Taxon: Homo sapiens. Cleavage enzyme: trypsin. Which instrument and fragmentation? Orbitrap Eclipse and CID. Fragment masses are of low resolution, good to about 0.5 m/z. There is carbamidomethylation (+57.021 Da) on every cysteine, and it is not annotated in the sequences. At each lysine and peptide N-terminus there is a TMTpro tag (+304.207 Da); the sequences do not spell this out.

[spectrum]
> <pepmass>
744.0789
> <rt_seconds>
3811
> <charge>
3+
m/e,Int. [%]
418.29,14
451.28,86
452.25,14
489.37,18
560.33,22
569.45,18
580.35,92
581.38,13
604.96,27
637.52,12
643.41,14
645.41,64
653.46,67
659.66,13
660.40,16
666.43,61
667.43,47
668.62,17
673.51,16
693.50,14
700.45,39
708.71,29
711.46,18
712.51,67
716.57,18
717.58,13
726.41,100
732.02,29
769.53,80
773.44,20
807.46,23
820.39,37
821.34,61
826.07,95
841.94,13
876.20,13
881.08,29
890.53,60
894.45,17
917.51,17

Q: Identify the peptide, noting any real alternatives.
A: ELIQEYGAQSGGLEK
Probability: 99%

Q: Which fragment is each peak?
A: 451.28: y1; 452.25: y1 isotope; 560.33: b7-H2O++; 569.45: b7++; 580.35: y2; 581.38: y2 isotope; 604.96: b8++; 660.40: b3; 693.50: y3; 712.51: b10++; 732.02: b11-H2O++; 769.53: b12++; 807.46: y5; 826.07: b13++; 890.53: b14++; 894.45: y6; 917.51: b5

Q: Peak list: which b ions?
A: b3, b5, b7, b8, b10, b12, b13 and b14.